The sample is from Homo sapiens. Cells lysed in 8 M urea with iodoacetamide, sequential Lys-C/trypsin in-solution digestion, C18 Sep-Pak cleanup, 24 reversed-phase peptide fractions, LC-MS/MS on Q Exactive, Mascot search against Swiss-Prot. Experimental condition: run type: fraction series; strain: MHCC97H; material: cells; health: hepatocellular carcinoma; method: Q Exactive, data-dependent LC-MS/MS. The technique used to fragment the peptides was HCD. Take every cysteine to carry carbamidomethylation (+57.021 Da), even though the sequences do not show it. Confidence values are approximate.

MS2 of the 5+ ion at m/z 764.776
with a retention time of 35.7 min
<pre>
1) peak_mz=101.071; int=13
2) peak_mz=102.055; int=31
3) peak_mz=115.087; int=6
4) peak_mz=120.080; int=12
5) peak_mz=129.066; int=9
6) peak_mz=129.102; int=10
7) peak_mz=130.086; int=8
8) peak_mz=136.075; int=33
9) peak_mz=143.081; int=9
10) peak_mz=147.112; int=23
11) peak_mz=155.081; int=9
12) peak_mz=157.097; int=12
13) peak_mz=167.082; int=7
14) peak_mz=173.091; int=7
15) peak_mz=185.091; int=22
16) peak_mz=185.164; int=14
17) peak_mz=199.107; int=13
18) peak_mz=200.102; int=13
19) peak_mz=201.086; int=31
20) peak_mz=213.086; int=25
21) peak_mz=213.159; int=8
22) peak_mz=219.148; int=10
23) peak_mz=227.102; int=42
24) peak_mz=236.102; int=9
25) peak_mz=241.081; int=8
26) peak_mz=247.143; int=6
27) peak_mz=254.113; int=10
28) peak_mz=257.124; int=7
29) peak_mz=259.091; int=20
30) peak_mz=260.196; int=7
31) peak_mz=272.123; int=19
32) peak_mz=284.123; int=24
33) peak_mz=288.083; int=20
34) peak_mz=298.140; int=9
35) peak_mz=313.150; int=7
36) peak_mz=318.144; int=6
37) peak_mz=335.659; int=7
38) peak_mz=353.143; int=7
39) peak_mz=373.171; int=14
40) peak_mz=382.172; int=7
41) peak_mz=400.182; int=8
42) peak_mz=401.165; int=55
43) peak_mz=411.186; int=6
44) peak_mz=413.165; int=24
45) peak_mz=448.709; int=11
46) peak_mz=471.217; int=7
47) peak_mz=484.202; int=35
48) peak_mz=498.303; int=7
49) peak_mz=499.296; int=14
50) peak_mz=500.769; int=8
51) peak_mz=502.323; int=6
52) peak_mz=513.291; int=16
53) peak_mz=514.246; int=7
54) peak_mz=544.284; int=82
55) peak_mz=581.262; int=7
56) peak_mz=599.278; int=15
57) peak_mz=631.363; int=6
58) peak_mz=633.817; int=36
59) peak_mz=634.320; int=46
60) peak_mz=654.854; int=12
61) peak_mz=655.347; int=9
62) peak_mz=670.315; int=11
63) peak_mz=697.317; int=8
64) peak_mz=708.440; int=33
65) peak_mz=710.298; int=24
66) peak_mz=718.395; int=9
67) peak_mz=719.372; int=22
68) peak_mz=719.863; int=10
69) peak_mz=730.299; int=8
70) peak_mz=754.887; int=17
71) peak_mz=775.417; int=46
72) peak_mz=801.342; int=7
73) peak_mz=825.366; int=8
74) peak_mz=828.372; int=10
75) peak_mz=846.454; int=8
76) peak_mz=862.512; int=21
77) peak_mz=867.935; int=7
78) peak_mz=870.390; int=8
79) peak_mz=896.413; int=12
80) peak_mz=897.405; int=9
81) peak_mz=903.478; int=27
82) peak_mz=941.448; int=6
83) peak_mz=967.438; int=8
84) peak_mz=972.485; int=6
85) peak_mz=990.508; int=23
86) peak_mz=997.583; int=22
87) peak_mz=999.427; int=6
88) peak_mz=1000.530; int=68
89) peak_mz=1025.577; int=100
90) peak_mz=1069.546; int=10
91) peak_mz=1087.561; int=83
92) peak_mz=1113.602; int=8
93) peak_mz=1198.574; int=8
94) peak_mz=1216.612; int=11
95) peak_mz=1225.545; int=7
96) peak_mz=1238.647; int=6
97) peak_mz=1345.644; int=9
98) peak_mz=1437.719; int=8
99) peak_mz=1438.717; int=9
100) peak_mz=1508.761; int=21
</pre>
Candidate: IVERPLPGYPDAEAPEPSSAGAQAAEEPSGAGSEELIK (99%)
Explained intensity: 71%; Bond coverage: 21 of 37; Taxon: Homo sapiens; Observed mass: 3818.844 Da
Fragment matches: Q immonium 101.071, E immonium 102.055, internal AA-CO 115.087, internal AG 129.066, y1-H2O 129.102, y1-NH3 130.086, Y immonium 136.075, internal AA 143.081, y1 147.112, internal PG 155.081, internal PS-CO 157.097, internal PS-H2O 167.082, internal AE-CO 173.091, internal PS 185.091, a2 185.164, internal PE-CO 199.107, internal AQ 200.102, internal AE 201.086, internal PD 213.086, b2 213.159, internal PE 227.102, internal EE-H2O 241.081, internal AEA-H2O 254.113, internal GAQ 257.124, internal EE 259.091, y2 260.196, internal AEA 272.123, internal PDA 284.123, internal EAP 298.140, internal PSGA 313.150, internal PGY 318.144, internal QAAE 400.182, internal EPSS 401.165, internal PEPS 411.186, internal PDAE 413.165, internal PSSAGA 471.217, internal PDAEA 484.202, b4 498.303, y4 502.323, b9²⁺ 513.291, y11²⁺ 544.284, y5 631.363, b12²⁺ 654.854, b6 708.440, y6 718.395, b13²⁺ 719.372, b14²⁺ 754.887, y7 775.417, y8 846.454, b8 862.512, b16²⁺ 867.935, y9 903.478, y10 990.508, a9 997.583, b9 1025.577, y11-H2O 1069.546, y11 1087.561, y12 1216.612, y13 1345.644, b13 1437.719, b13 iso1 1438.717, b14 1508.761